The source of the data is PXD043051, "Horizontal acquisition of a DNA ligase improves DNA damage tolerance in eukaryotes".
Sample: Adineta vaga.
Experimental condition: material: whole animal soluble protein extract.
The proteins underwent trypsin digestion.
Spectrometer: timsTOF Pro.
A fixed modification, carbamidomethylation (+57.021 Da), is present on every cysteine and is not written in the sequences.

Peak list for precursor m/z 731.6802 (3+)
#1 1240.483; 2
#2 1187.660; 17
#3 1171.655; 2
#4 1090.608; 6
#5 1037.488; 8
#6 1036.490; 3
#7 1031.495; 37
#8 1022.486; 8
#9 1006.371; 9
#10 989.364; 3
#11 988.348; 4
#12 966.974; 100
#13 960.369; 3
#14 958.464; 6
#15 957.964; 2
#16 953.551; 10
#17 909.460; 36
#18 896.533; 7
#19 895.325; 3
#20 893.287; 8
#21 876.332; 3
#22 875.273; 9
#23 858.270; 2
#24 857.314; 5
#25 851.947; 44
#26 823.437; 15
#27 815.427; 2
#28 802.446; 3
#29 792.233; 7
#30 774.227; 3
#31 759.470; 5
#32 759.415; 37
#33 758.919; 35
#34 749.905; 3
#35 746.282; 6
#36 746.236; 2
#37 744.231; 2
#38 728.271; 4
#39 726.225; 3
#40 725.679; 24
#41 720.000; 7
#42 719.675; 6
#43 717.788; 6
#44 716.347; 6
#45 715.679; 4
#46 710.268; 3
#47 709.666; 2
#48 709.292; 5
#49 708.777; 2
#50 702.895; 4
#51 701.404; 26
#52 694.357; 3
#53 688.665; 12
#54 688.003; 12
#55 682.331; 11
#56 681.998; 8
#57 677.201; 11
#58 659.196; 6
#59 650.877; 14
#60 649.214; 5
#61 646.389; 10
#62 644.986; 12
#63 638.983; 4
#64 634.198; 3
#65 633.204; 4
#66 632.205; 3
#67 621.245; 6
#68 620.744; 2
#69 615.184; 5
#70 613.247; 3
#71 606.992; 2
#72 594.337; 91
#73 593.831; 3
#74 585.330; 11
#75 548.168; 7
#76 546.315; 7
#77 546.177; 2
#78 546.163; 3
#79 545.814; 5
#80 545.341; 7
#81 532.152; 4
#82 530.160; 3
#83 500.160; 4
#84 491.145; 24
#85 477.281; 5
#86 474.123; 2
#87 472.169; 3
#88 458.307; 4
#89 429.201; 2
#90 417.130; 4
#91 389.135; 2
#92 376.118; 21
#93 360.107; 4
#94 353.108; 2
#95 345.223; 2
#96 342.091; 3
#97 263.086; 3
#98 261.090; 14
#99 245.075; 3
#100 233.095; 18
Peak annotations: 966.974 (y18^2) | 594.337 (y11^2) | 851.947 (y16^2) | 759.415 (y14^2+i) | 1031.495 (y19^2) | 909.460 (y17^2) | 758.919 (y14^2) | 701.404 (y13^2) | 491.145 (b4) | 725.679 (parent-H2O^3) | 376.118 (b3) | 233.095 (a2) | 1187.660 (y11) | 823.437 (y15^2) | 261.090 (b2) | 650.877 (y12^2) | 688.003 (y19^3) | 644.986 (y18^3) | 585.330 (y11-H2O^2) | 677.201 (b6) | 646.389 (y6) | 953.551 (y9) | 1006.371 (b9) | 875.273 (b8-H2O) | 1022.486 (y19-H2O^2) | 893.287 (b8) | 792.233 (b7) | 896.533 (y8) | 545.341 (y5) | 548.168 (b5) | 659.196 (b6-H2O) | 717.788 (b13^2) | 958.464 (y18-NH3^2) | 1090.608 (y10) | 477.281 (y9^2) | 759.470 (y7) | 649.214 (a6) | 545.814 (y10^2) | 360.107 (int. EDD) | 458.307 (y4) | 988.348 (b9-H2O) | 774.227 (b7-H2O) | 342.091 (int. EDD-H2O) | 530.160 (b5-H2O) | 749.905 (y14-H2O^2) | 245.075 (int. ED) | 620.744 (b11^2) | 957.964 (y18-H2O^2) | 1240.483 (b11) | 708.777 (b13-H2O^2) | 429.201 (int. PHGH) | 345.223 (y3)
ID: MEDDGEDTIPHGHITSLAVR - 99%
Modified residues: none | Elemental formula: C91H145N27O34S | Calculated mass: 2192.0168 Da | Error: +0.9 ppm | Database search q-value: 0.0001 | Order not fixed by the main ion series: A18-R20